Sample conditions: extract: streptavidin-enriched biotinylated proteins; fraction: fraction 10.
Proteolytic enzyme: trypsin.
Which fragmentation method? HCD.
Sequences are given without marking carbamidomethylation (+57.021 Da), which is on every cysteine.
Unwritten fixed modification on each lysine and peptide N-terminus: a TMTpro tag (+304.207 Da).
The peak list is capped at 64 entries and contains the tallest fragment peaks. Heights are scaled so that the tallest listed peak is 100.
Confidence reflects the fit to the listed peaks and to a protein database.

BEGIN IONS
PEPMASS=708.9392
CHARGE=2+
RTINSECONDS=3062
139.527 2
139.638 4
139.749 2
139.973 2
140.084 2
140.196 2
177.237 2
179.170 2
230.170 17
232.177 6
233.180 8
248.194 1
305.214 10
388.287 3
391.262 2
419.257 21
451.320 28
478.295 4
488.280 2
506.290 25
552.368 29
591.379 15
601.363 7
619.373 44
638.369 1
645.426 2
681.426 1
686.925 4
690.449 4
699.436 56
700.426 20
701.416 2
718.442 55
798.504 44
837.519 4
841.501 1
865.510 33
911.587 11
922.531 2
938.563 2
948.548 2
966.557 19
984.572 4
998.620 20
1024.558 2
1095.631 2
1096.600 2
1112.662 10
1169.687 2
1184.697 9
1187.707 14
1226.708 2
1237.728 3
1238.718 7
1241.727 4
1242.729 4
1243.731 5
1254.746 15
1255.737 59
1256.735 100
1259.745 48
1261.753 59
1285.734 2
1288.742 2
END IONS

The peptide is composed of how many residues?
The peptide is 7 residues long.

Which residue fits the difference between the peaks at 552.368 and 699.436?
Measured gap 147.068 versus residue mass 147.068: a match to phenylalanine (F).

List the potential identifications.
NSIVFTK, 99%

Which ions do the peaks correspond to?
699.44 y3; 718.44 b4; 798.50 y4; 619.37 b3; 865.51 b5; 552.37 y2; 451.32 y1; 506.29 b2; 419.26 b1; 998.62 y6; 700.43 parent-NH3^2; 966.56 b6; 591.38 a3; 911.59 y5; 305.21 intact tag; 601.36 b3-H2O; 837.52 a5; 690.45 a4; 478.30 a2; 391.26 a1; 701.42 b4-NH3; 948.55 b6-H2O; 938.56 a6; 488.28 b2-H2O; 681.43 y3-H2O

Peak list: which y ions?
y1, y2, y3, y4, y5 and y6.

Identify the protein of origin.
Glucose-6-phosphate isomerase (Gpi, P06745), residues 475 to 481.

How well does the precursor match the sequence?
A theoretical m/z of 708.9389 puts the error at +0.4 ppm.

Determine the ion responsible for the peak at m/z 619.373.
m/z 619.373: b3, the first 3 residues (NSI), charge 1+.